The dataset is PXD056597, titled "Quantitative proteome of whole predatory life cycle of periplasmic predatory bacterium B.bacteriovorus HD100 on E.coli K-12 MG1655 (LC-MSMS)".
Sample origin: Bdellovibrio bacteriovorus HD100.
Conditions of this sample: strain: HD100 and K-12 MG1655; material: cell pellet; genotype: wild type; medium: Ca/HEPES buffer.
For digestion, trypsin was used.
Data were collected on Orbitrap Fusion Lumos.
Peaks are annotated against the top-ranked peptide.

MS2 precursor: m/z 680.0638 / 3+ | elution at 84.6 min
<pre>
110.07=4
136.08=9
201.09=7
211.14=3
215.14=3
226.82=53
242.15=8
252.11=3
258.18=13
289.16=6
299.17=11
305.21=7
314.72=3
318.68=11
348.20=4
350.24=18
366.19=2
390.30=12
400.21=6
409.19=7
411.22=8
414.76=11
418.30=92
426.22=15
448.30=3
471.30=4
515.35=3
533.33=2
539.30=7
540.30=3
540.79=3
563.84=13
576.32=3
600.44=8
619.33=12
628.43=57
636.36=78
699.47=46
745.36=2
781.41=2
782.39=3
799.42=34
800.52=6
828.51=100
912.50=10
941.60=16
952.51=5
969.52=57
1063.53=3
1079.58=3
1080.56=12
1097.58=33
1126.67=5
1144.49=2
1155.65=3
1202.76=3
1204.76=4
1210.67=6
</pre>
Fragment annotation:
828.51,b5
418.30,b1
636.36,y5
969.52,y8
628.43,b3
699.47,b4
799.42,y6
1097.58,y9
941.60,b6
426.22,y3
1080.56,y9-NH3
619.33,y5-NH3
390.30,a1
299.17,internal IQG
318.68,y5++
912.50,y7
136.08,Imm-Y
600.44,a3
242.15,internal IQ
411.22,internal PLAE
539.30,y4
305.21,whole tag
409.19,y3-NH3
201.09,internal AE
1210.67,y10
289.16,y2
800.52,a5
400.21,y6++
952.51,y8-NH3
1126.67,b8
110.07,Imm-H
348.20,internal PIH
540.79,y9-NH3++
782.39,y6-NH3
252.11,internal HN
211.14,internal PL
515.35,b2
Top hit: (+304.21)-LPLAEIQGLYPIHNR
Probability: 99%
Modifications: a TMTpro tag on the N-terminus
Precursor mass error: -0.0 ppm
Explained intensity: 82%
Cleavages seen: 13 of 14
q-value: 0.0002
Source protein: Lipoprotein (Bd3129, Q6MIM5)
Protein positions: 144-158
Protein's organism: Bdellovibrio bacteriovorus
Observed mass: 2037.170 Da